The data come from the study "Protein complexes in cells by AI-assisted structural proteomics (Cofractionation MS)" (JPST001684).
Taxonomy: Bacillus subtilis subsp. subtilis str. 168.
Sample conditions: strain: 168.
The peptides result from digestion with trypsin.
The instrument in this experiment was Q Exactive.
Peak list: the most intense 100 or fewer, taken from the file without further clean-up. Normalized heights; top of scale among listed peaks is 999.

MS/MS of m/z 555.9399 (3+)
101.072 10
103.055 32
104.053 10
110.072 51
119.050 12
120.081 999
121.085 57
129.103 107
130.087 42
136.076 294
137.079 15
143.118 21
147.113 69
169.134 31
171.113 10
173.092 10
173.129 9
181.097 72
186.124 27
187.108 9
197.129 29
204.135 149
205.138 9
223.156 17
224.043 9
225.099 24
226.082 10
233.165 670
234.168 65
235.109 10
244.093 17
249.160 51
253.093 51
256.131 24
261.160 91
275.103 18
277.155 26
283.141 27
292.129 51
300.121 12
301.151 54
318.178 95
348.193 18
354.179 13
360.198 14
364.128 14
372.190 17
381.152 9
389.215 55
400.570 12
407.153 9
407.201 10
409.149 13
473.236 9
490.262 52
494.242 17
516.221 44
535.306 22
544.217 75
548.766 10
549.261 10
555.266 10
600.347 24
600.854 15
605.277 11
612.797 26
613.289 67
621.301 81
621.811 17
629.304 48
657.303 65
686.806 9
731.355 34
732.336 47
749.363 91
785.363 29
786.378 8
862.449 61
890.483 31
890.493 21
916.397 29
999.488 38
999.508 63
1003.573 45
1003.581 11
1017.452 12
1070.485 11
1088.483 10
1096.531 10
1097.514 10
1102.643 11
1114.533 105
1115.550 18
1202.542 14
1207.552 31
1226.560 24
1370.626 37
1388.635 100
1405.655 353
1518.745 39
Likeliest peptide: FIYQDHIQMTANGK (confidence 0.99)
Modified residues: none
Theoretical neutral mass: 1664.7981 Da
Matched intensity: 80%
From protein: D-alanine--D-alanyl carrier protein ligase (dltA, P39581)
Location: 478-491
Ion assignments:
Imm-F 120.08
a2 233.17
y12 1405.66
Imm-Y 136.08
y2 204.14
y1-H2O 129.10
y10 1114.53
y12-NH3 1388.64
y3 318.18
y7 749.36
b2 261.16
y6 621.30
internal YQDH 544.22
y1 147.11
y11-NH3++ 613.29
a2 isotope 234.17
y9 999.51
y8 862.45
Imm-F isotope 121.09
y4 389.22
y3-NH3 301.15
y5 490.26
internal IY-CO 249.16
Imm-H 110.07
internal DH 253.09
internal YQ 292.13
y7-NH3 732.34
y1-NH3 130.09
y13 1518.75
y7-H2O 731.36
y2-H2O 186.12
y11-H2O++ 612.80
internal IY 277.16
internal DH-CO 225.10
internal QD 244.09
y4-NH3 372.19
Imm-Y isotope 137.08
internal TA 173.09
y10-NH3 1097.51
y10-H2O++ 548.77
Imm-Q 101.07
y10-H2O 1096.53
Imm-M 104.05
y10-NH3++ 549.26
internal QDH 381.15
y2 isotope 205.14
y5-NH3 473.24
y2-NH3 187.11